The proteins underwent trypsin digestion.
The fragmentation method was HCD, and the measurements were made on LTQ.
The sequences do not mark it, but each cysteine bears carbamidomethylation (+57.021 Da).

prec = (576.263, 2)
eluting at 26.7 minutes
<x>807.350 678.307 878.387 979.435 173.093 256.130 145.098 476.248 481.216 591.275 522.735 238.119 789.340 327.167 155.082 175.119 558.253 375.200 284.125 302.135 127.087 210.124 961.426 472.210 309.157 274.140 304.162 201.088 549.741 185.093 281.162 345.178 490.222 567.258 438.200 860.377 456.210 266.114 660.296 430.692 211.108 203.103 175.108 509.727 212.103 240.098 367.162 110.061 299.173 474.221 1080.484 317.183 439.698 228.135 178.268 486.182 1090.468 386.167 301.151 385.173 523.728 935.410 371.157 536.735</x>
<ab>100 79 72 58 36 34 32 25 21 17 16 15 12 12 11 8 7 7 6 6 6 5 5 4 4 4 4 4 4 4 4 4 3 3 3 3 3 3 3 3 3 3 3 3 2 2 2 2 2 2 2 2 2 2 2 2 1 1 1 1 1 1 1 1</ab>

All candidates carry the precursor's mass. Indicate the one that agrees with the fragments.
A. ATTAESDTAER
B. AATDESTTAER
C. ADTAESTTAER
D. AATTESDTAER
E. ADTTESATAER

A. Matches (b and y ions) = 16 for A, 5 for B, 5 for C, 10 for D and 6 for E.

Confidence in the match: high
Peak labels: 807.35 y7, 678.31 y6, 878.39 y8, 979.44 y9, 173.09 b2, 256.13 b3-H2O, 145.10 a2, 476.25 y4, 481.22 y9-H2O²⁺, 591.28 y5, 789.34 y7-H2O, 327.17 b4-H2O, 155.08 b2-H2O, 175.12 y1, 375.20 y3, 284.13 int TAE-H2O, 302.14 int TAE, 961.43 y9-H2O, 274.14 b3, 304.16 y2, 201.09 int AE, 185.09 int TT-H2O, 345.18 b4, 490.22 y9²⁺, 567.26 parent-H2O²⁺, 860.38 y8-H2O, 456.21 b5-H2O, 660.30 y6-H2O, 430.69 y8-H2O²⁺, 203.10 int TT, 175.11 int TT-CO, 474.22 b5, 1080.48 y10, 317.18 a4, 439.70 y8²⁺